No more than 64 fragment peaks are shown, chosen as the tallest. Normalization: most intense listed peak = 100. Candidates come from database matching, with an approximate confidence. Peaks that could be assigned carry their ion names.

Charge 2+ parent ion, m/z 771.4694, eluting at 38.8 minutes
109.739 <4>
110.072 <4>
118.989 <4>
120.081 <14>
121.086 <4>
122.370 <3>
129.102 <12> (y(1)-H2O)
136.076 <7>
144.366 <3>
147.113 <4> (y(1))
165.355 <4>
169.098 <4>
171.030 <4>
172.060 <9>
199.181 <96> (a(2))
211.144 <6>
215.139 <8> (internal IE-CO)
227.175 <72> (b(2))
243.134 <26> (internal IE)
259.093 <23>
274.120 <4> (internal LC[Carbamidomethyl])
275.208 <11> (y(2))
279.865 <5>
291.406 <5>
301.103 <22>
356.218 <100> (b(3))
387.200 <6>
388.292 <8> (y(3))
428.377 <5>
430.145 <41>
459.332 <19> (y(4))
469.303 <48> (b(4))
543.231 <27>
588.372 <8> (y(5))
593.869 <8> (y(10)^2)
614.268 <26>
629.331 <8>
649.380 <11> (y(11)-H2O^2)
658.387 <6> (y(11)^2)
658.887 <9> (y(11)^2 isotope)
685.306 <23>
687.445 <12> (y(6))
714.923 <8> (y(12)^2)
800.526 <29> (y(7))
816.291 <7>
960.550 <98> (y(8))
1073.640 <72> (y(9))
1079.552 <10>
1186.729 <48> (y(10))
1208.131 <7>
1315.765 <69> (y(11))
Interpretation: IIELLC[Carbamidomethyl]IVEALKK
Reliability: secure, 99%
Error: -1.3 ppm; Explained intensity: 73%; Cleavages seen: 12 of 12; From protein: CD2-associated protein (CD2AP, Q9Y5K6); Taxon: Homo sapiens; Order not fixed by the main ion series: none

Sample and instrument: The sample was taken from Homo sapiens. Recorded for this sample: run type: fraction series; strain: Hep3B; material: cells; health: hepatocellular carcinoma; method: Q Exactive, data-dependent LC-MS/MS; fraction: fraction 22. Fragmentation was carried out by HCD.